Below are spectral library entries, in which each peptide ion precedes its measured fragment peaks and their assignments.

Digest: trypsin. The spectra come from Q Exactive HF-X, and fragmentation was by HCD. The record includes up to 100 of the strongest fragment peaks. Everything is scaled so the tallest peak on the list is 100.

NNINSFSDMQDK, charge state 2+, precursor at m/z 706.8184
101.0726=4 [Q immonium]  102.0567=3  104.0546=3 [M immonium]  110.0728=4  120.0823=5 [F immonium]  129.1040=17 [y1-H2O]
130.0879=5 [y1-NH3]  132.1034=4  136.0772=7  147.1147=13 [y1]  157.1358=3  160.0445=3
169.1359=5  173.1308=5  175.1214=9  178.0552=9  184.0743=17  186.1261=4
195.0428=5  200.1421=10 [int NI-CO]  201.1007=8 [a2]  201.1255=5  210.0282=14  211.0858=4 [b2-H2O]
211.1094=3  212.0693=24 [b2-NH3]  214.1210=5  214.1556=3  215.1415=3  217.1401=17
226.1221=3  228.1377=11 [int NI]  229.0962=100 [b2]  240.1007=3  244.1331=3 [y2-H2O]  245.1342=6
257.1273=3  262.1431=12 [y2]  278.1564=8  280.1319=3  297.1598=7 [int INS-H2O]  300.9284=11
314.1846=7 [a3]  315.1711=3 [int INS]  325.1550=10 [b3-NH3]  333.0962=3  342.1377=3  342.1813=31 [b3]
353.1855=4  372.1933=3 [y3-H2O]  373.1762=7 [y3-NH3]  390.2071=7 [y3]  412.1902=4  418.3552=4
420.1913=4  422.2462=3  428.2176=7  430.1974=4  438.2049=4  439.2005=4 [b4-NH3]
508.2237=3  509.2761=3  521.2454=15 [y4]  532.2292=4  537.2697=5  554.2619=4
619.2643=3  621.8718=5  636.2717=8 [y5]  664.3408=17  667.3008=3  684.3561=3
688.3514=3  689.3080=3  690.3159=18  697.3369=10  698.3190=6  723.3068=24 [y6]
759.4635=4  760.4331=16  784.4047=4  795.3572=3  816.3735=7  817.4585=6
859.4985=8  870.3771=20 [y7]  879.4656=9  939.4065=3 [y8-H2O]  940.4042=3  957.4109=27 [y8]
1015.5827=6  1041.4642=3  1042.4552=4  1053.4497=4 [y9-H2O]  1054.4282=13 [y9-NH3]  1071.4556=52 [y9]
1155.5557=3  1167.5070=3 [y10-NH3]  1184.5402=20 [y10]  1309.5483=4
Probability correct: 99%

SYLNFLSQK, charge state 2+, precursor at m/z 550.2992
101.0726=6 [Q immonium]  110.0731=4  120.0825=19 [F immonium]  129.1039=11 [y1-H2O]  130.0882=6 [y1-NH3]  136.0774=14 [Y immonium]
141.1039=17  145.0990=14  147.1147=10 [y1]  157.0989=2  159.0935=11  169.0993=18
170.0618=7  171.1513=9  173.0943=10  175.1214=7  178.0885=5  183.1156=3
185.1669=2  199.1473=3  199.1832=3  200.1417=9  201.1258=33  204.1373=5
215.1415=3  216.1005=2  216.7499=3  223.1105=100 [a2]  228.1371=11  229.1207=9
234.1485=3  235.1104=4  249.1624=4  251.1057=30 [b2]  252.1376=4  257.1637=5 [y2-H2O]
258.1456=5 [y2-NH3]  262.1211=3  263.1065=2  270.1482=12  275.1747=5 [y2]  287.1381=3
300.9537=3  304.1652=16  305.1853=2  317.2218=3  341.2220=3  343.1656=13
355.2386=3  362.2076=21 [y3]  364.1908=3 [b3]  365.2237=5  373.2607=3  375.2077=8 [int LNF]
376.2257=4  383.2355=5  419.1956=3  456.2513=4  475.2942=10 [y4]  477.2733=7
486.3474=5  487.2623=2  496.3203=2  504.2836=5  532.2773=13  540.8314=5
569.3887=6  577.3160=5  585.4183=6  588.3806=2  603.3522=11  612.3069=4
622.3628=12 [y5]  645.3646=17  700.4447=21  716.4394=12  719.3820=4 [y6-NH3]  724.3943=3
736.4075=25 [y6]  744.3364=4  758.4468=8  784.4104=2  803.4636=3  813.5299=5
829.5309=6  832.4709=4 [y7-NH3]  839.4193=7  849.4937=31 [y7]  855.4630=3  856.4837=3
857.4318=3  872.4973=13  895.4401=2  916.5549=3  927.5681=4  928.5569=12
930.5760=13  954.4462=3  1001.6122=7  1086.5555=2
Probability correct: 99%

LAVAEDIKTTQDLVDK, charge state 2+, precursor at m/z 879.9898
101.0720=9 [Q immonium]  110.0722=11  120.0824=42  129.1040=36 [y1-H2O]  130.0883=19 [y1-NH3]  147.1147=62 [y1]
157.1355=19 [a2]  171.1148=13 [int AV]  175.1210=16  185.1307=80 [b2]  187.1465=39  196.1461=9
197.1301=17  201.1245=9  209.1064=12  210.0268=10  214.1578=44  215.1415=16
217.0837=11  219.1144=10  239.1786=21  242.1526=23 [int AVA]  244.1319=10 [y2-H2O]  246.1834=10
262.1431=100 [y2]  276.1361=10  284.2003=64 [b3]  300.9226=15  310.1779=10  312.0511=10
313.1905=15  316.1161=14 [int AED]  330.1713=18  335.1958=12  355.2380=23 [b4]  361.2119=38 [y3]
385.2110=11  397.1848=10  415.1841=14 [int VAED]  425.1836=22  439.2621=19  443.2338=22
468.2218=13  474.2986=38 [y4]  484.2794=11 [b5]  496.2209=37  514.2761=17  524.3104=11
552.3412=10  564.2783=11  589.3230=14 [y5]  599.3112=50 [b6]  613.3340=15  643.3499=22
649.3608=12  650.3604=40  651.3527=11  687.3856=12  700.3378=9  702.8784=11 [y12 2+]
703.3846=12 [y12 2+ iso1]  712.3958=19 [b7]  717.3724=10  738.3928=51 [y13 2+]  764.0781=15  782.0945=13
786.4345=11  787.9260=58 [y14 2+]  790.3853=16  818.4359=26 [y7]  823.4489=29 [y15 2+]  847.4553=29
848.4329=11  861.4756=15  862.4026=28  870.9879=18 [precursor-H2O 2+]  871.4883=24 [precursor-H2O 2+ iso1]  871.9583=10
877.4575=11  919.4852=65 [y8]  941.5522=13  955.4009=9  961.4567=14  1004.5366=14
1004.9376=12  1005.4798=17  1047.5800=67 [y9]  1160.6658=31 [y10]  1193.5358=13  1198.7024=12
1250.5594=13  1261.6509=10  1262.6858=21  1275.6858=34 [y11]  1285.6859=20 [b12]  1286.6029=9
1404.7386=23 [y12]  1475.7733=30 [y13]  1497.8042=10  1612.8280=10
Probability correct: 99%

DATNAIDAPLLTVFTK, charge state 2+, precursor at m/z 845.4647
120.0826=6 [F immonium]  122.7337=4  129.1037=5 [y1-H2O]  147.1147=7 [y1]  158.0944=5 [int NA-CO]  159.0786=9 [a2]
169.1358=8  171.1149=12  173.1306=5  181.0995=14  185.1665=6  186.0897=10 [int NA]
187.0741=18 [b2]  187.1465=3 [int LT-CO]  197.1308=6 [int LT-H2O]  199.1103=20  213.1624=4  215.1413=6 [int LT]
216.1010=13 [int TN]  242.1162=6  243.1361=5  248.1642=7 [y2]  269.1272=4 [int ATN-H2O]  270.1115=13 [b3-H2O]
287.1383=18 [int ATN]  288.1215=14 [b3]  294.1850=15  299.1759=6 [int NAI]  300.1583=4 [int AID]  300.9283=9
301.1176=3  312.1954=7  314.1737=5  326.1743=4  355.1996=8  358.1761=5 [int ATNA]
371.1964=5 [int AIDA]  383.1965=3  384.1555=14 [b4-H2O]  385.1384=7 [b4-NH3]  395.2327=19 [y3]  402.1668=14 [b4]
407.2708=4  410.1710=5  413.2422=5  427.1980=3  428.1819=10  436.2327=4
438.1641=6  441.2402=19  445.2099=4 [a5]  454.2376=6  455.1912=17 [b5-H2O]  456.1786=19 [b5-NH3]
473.2048=81 [b5]  493.2583=11  494.2992=11 [y4]  498.2305=4  506.3388=3  512.2766=10
523.2583=5  541.2690=13  551.2508=4  568.2717=7  569.2625=8 [b6-NH3]  586.2888=8 [b6]
593.3358=5  595.3519=16 [y5]  606.3404=10  611.3501=4  623.3062=3  641.3250=15
659.2704=3  692.4081=7  708.4380=8 [y6]  728.3624=3  735.3868=9  740.3906=14
755.3301=4 [b8-NH3]  826.9365=6  827.4355=8  836.4379=28  853.4734=3  883.9694=3
918.5776=63 [y8]  949.5225=30  989.6156=32 [y9]  1048.5898=21  1086.6095=3  1104.6436=100 [y10]
1177.6361=20  1217.7279=52 [y11]  1248.6738=22  1250.6639=5  1288.7732=14 [y12]  1377.7251=13
1379.7012=4  1402.8097=6 [y13]  1490.8071=9  1652.8342=3
Probability correct: 99%

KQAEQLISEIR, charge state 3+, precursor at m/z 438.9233
101.0725=3 [Q immonium]  102.0565=2 [E immonium]  104.0547=3  110.0730=2  115.0884=2  118.0339=16
120.0825=6 [b2-H2O 2+]  129.0675=2  129.1040=7  130.0883=2  136.0636=100  136.0754=3
141.0677=2  141.1039=2  143.0834=2  147.1148=3  158.0949=2 [y1-NH3]  159.0787=5
173.1308=2  175.1212=10 [y1]  183.1152=2  185.1678=2  187.0737=2  187.1104=2
193.0995=2  199.1825=2  201.1259=36  206.0985=4  212.1171=2  213.1255=2
216.0829=11  227.1425=2  228.1507=4  229.1213=15  232.0786=3  233.1685=3
262.0893=2  271.1805=3 [y2-NH3]  287.0061=3  288.2065=17 [y2]  290.1172=2  293.1565=3 [b5 2+]
300.1595=5  300.9337=2  312.0559=2  318.1528=4  321.1596=2  329.1505=3 [int QAE]
330.0645=3  338.1870=2  345.2292=3  345.6994=5  348.0153=2  348.5176=5
362.0356=2  365.9665=2  371.0638=3  382.9696=2  393.7028=3  407.9828=3
410.0333=13  417.2496=3 [y3]  428.0423=42  434.0144=2  436.0082=11  437.2563=3
442.2334=2  449.0349=5  451.0317=48  457.2483=4 [b4]  458.3133=4  463.9509=7
474.2740=5  478.2510=2  480.9535=3  504.2838=47 [y4]  508.2940=10  528.8254=2
532.0051=2  543.9180=7  559.3633=2  560.9194=2  561.9286=8  565.0120=4
567.2918=2 [b5-H2O]  568.2791=4 [b5-NH3]  579.3322=17  585.3040=14 [b5]  609.2970=2  617.3697=17 [y5]
650.3700=29  662.9886=4  680.3818=2 [b6-H2O]  681.3691=3 [b6-NH3]  690.3942=3  698.3916=14 [b6]
730.4586=3 [y6]  764.3748=4  777.4285=2  786.4022=3
Probability correct: 99%